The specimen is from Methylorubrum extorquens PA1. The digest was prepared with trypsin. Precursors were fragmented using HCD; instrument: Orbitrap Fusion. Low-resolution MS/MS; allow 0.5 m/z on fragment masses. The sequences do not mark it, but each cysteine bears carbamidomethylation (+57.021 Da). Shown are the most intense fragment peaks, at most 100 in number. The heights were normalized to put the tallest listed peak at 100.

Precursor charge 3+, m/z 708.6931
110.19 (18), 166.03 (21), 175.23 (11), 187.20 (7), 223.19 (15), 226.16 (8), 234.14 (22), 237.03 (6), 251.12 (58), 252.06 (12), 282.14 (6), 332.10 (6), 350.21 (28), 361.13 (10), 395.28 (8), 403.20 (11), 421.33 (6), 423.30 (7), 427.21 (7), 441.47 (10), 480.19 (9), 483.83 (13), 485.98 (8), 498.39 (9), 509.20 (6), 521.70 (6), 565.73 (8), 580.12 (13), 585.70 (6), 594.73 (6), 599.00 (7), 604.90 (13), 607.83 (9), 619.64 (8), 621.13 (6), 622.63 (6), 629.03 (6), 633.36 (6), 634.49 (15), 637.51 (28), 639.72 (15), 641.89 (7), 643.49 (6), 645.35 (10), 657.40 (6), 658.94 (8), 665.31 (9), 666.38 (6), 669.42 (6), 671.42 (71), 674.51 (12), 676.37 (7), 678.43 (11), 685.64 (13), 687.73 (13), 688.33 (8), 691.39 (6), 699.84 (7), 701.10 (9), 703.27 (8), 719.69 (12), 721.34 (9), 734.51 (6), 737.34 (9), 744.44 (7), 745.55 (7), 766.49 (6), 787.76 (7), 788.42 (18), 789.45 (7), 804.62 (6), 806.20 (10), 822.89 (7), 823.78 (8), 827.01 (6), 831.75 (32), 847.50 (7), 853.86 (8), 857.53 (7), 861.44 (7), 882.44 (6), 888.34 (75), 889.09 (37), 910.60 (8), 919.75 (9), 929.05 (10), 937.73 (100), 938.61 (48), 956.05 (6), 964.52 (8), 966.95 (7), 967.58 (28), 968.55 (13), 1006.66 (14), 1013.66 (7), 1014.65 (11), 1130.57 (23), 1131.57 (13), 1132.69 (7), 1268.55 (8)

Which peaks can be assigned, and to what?
y17 2+ (937.73) | y16 2+ (888.34) | y18 3+ (671.42) | b2 (251.12) | y15 2+ (831.75) | y5 (637.51) | b3 (350.21) | y9 (967.58) | y10 (1130.57) | imm H (110.19) | y11 2+ (634.49) | a2 (223.19) | y10 isotope (1131.57) | y9 isotope (968.55) | y13 2+ (719.69) | y1 (175.23) | y3 (361.13) | y13 3+ (480.19) | b11 2+ or b17 3+ (607.83) | y8 (910.60) | b8 (857.53) | b6-H2O (669.42)

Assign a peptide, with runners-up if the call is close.
IHVLSHGLHYGSSVFEGER
Confidence: secure, 99%
Runners-up: -

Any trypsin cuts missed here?
No.

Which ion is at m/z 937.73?
That peak, m/z 937.73, is y17 2+: the last 17 residues (VLSHGLHYGSSVFEGER), charge 2+.